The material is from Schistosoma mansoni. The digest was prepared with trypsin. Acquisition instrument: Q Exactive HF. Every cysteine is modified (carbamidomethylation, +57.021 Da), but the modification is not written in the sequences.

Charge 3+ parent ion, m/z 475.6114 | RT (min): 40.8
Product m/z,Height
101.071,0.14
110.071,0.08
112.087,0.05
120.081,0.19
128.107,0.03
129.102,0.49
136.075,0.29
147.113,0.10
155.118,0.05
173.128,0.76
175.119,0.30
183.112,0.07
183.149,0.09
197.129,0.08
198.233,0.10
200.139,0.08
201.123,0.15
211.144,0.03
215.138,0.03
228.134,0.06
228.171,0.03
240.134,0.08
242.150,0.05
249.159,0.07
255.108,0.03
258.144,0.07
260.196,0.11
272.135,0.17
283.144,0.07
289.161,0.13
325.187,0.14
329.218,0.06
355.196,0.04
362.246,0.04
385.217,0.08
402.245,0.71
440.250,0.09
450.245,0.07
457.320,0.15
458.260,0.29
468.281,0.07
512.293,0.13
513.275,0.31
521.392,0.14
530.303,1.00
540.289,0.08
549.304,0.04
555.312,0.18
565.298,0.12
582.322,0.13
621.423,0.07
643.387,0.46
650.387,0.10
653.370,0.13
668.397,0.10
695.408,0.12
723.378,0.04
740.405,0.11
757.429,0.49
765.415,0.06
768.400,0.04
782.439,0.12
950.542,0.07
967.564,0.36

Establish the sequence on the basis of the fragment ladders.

Charge 3+ and m/z 475.6114 put the neutral mass of the precursor at 1423.812 Da.

Here is the y series, read from the C-terminus and starting from water plus a proton (19.018):
y1 175.119: +156.101 = R
y2 289.161: +114.042 = N
y3 402.245: +113.084 = L/I
y4 530.303: +128.058 = Q
y5 643.387: +113.084 = L/I
y6 757.429: +114.042 = N
y8 967.564: +210.135 = possibly L/I + P
How far from the last y ion to MH+? 457.26 = residues left unassigned

Reading from the N-terminal end, the b series starts at a proton (1.007):
b2 201.123: +200.116 = possibly L/I + S, or T + V
b3 329.218: +128.095 = K
b4 458.260: +129.042 = E
b5 555.312: +97.052 = P
b6 668.397: +113.085 = L/I
b7 782.439: +114.042 = N

Combined: [200.116]KEPLNLQLNR. These steps give only the mass of each gap. L = Leu or Ile.

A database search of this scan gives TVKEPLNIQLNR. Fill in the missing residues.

TV accounts for the 200.116 gap (calc. 200.116).
Whole peptide: calculated 1423.815 Da, measured 1423.812.

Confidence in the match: 0.99
Annotation:
101.071  imm Q
112.087  imm R-NH3
173.128  a2
175.119  y1
183.112  b2-H2O
183.149  int. PL-CO
200.139  int. LN-CO
201.123  b2
211.144  int. PL
228.134  int. LN
228.171  int. VK
240.134  int. KE-H2O
242.150  int. IQ
258.144  int. KE
272.135  y2-NH3
289.161  y2
325.187  int. PLN
329.218  b3
355.196  int. KEP
385.217  y3-NH3
402.245  y3
440.250  b4-H2O
458.260  b4
468.281  int. KEPL
512.293  b9(2+)
513.275  y4-NH3
530.303  y4
540.289  y9-NH3(2+)
555.312  b5
643.387  y5
650.387  b6-H2O
668.397  b6
740.405  y6-NH3
757.429  y6
765.415  b7-NH3
782.439  b7
950.542  y8-NH3
967.564  y8